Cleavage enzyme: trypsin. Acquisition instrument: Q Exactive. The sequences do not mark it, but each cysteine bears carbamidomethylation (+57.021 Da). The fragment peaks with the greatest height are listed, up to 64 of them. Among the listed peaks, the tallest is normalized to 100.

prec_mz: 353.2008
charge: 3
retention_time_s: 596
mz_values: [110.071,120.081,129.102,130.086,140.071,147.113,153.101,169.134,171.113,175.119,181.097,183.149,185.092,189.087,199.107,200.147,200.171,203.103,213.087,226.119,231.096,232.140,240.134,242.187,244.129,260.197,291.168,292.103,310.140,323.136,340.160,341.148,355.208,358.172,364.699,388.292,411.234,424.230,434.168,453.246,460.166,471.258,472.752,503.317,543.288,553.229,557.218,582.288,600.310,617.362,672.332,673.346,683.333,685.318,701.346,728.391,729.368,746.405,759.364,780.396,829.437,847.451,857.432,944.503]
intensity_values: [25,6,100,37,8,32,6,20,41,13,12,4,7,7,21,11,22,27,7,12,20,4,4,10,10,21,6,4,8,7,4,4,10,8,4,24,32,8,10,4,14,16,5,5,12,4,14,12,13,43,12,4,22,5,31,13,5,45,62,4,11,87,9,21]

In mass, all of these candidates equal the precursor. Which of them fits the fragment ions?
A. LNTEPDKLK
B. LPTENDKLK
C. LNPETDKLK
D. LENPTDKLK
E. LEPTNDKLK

B, that is, LPTENDKLK.

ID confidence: 99%
Identified fragments: 129.102 [y1-H2O] | 847.451 [y7] | 746.405 [y6] | 617.362 [y5] | 130.086 [y1-NH3] | 147.113 [y1] | 388.292 [y3] | 260.197 [y2] | 944.503 [y8] | 471.258 [internal-NDKL] | 460.166 [internal-TEND] | 557.218 [internal-PTEND] | 728.391 [y6-H2O] | 829.437 [y7-H2O] | 242.187 [y2-H2O] | 424.230 [y7^2] | 358.172 [internal-NDK] | 503.317 [y4] | 685.318 [internal-PTENDK] | 472.752 [y8^2] | 780.396 [b7-H2O] | 364.699 [y6-H2O^2] | 183.149 [a2]